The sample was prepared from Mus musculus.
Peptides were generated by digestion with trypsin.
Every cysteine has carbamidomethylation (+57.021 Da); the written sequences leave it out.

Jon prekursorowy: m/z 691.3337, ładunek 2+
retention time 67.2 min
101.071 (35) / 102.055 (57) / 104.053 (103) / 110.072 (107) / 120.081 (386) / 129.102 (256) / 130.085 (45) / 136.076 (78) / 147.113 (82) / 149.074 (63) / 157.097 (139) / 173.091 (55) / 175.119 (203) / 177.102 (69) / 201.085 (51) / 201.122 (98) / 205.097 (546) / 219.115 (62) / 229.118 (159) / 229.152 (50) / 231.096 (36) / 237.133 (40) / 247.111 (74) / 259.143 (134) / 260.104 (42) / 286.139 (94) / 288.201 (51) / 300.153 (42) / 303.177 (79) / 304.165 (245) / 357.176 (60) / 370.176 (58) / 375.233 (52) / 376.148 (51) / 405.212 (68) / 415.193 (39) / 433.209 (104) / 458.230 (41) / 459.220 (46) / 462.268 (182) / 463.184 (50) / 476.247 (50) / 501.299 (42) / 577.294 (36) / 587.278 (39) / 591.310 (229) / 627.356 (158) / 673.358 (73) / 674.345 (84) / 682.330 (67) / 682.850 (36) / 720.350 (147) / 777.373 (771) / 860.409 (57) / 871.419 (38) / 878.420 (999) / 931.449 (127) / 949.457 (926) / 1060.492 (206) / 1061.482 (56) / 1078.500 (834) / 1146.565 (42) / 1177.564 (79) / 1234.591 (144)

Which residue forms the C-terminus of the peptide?
Arginine [R].

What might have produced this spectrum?
FGVEATGEESSIR 0.99

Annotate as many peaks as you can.
y8 = 878.420, y9 = 949.457, y10 = 1078.500, y7 = 777.373, b2 = 205.097, Imm-F = 120.081, int(GV-CO) = 129.102, b3 = 304.165, y5 = 591.310, y10-H2O = 1060.492, y1 = 175.119, y4 = 462.268, int(VE) = 229.118, y6 = 720.350, y12 = 1234.591, int(GV) = 157.097, y9-H2O = 931.449, b4 = 433.209, int(SI) = 201.122, int(GVE) = 286.139, y11 = 1177.564, a2 = 177.102, a4 = 405.212, precursor-H2O++ = 682.330, int(GVEA) = 357.176, y8-H2O = 860.409, Imm-E = 102.055, y10-NH3 = 1061.482, int(AT) = 173.091, y3 = 375.233, y2 = 288.201, int(EA) = 201.085, int(VEA) = 300.153, b6-H2O = 587.278, b4-H2O = 415.193

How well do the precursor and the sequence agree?
Referenced to the computed m/z of 691.3333, the error is +0.5 ppm.